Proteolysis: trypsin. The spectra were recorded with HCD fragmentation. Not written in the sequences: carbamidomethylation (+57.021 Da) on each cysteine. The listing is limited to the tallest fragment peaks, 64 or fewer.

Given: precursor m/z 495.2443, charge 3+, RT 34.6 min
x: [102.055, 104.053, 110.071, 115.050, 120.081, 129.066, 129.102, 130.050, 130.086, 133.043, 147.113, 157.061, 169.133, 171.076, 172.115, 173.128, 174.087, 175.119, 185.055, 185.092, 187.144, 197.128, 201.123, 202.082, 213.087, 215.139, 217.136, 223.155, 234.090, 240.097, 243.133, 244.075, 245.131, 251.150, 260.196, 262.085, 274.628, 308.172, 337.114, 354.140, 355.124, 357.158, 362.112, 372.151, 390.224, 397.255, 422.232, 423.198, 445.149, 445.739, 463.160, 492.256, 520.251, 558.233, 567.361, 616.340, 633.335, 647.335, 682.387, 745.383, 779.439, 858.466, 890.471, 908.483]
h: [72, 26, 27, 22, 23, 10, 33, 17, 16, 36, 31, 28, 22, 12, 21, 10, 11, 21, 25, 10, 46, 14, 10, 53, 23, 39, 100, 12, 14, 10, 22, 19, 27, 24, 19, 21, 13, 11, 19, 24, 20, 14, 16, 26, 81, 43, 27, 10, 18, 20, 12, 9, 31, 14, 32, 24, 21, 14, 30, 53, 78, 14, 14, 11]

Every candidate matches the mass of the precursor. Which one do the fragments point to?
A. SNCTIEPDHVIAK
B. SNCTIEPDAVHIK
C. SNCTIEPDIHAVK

Pick B, SNCTIEPDAVHIK. Compare the matched b and y ions: 9 for A, 11 for B and 9 for C.

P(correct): 99%
Fragment matches:
y7^2: 390.224
y7: 779.439
Imm-E: 102.055
b2: 202.082
y3: 397.255
Imm-C(cam): 133.043
y1-H2O: 129.102
y5: 567.361
y1: 147.113
internal-PDAVH: 520.251
y6: 682.387
Imm-H: 110.071
b2-NH3: 185.055
internal-PDAVHI: 633.335
y8-H2O^2: 445.739
y2: 260.196
b4-H2O: 445.149
y1-NH3: 130.086
b3: 362.112
y8-H2O: 890.471
b5-H2O: 558.233
b4: 463.160
y8: 908.483
internal-AVH: 308.172
a2: 174.087
internal-DAVH: 423.198